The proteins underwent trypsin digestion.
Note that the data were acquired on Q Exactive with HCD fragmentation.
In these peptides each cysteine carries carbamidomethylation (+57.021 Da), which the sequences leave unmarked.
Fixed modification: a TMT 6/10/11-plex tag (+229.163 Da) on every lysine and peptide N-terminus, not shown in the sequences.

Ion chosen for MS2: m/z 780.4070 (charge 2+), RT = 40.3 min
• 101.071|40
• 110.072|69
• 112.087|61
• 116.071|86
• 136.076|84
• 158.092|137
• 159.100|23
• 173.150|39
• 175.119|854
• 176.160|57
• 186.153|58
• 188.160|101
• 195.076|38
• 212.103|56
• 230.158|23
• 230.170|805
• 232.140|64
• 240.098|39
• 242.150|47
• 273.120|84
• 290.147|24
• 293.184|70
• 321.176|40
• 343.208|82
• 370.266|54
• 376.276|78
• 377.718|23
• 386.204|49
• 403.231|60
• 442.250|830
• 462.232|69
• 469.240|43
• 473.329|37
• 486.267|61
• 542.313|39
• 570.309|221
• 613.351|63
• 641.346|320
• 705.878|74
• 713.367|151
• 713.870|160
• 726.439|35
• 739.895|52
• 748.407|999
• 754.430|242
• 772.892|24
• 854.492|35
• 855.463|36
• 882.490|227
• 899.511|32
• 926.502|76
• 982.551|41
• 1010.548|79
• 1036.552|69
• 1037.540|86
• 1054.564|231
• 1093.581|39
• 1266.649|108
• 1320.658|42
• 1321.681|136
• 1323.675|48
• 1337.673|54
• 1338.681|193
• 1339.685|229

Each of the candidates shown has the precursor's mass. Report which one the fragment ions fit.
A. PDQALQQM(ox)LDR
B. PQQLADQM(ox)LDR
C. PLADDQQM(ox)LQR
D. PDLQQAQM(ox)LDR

Candidate A.

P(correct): 0.99
What each peak is: 101.071 = imm(Q) | 112.087 = imm(R-NH3) | 158.092 = y1-NH3 | 175.119 = y1 | 230.170 = whole tag | 273.120 = y2-NH3 | 290.147 = y2 | 386.204 = y3-NH3 | 403.231 = y3 | 442.250 = b2 | 486.267 = y4-CH4SO | 542.313 = a3 | 570.309 = b3 | 613.351 = a4 | 641.346 = b4 | 726.439 = a5 | 748.407 = parent-CH4SO++ | 754.430 = b5 | 854.492 = a6 | 855.463 = y7-CH4SO | 882.490 = b6 | 926.502 = y8-CH4SO | 982.551 = a7 | 1010.548 = b7 | 1054.564 = y9-CH4SO | 1093.581 = b8-CH4SO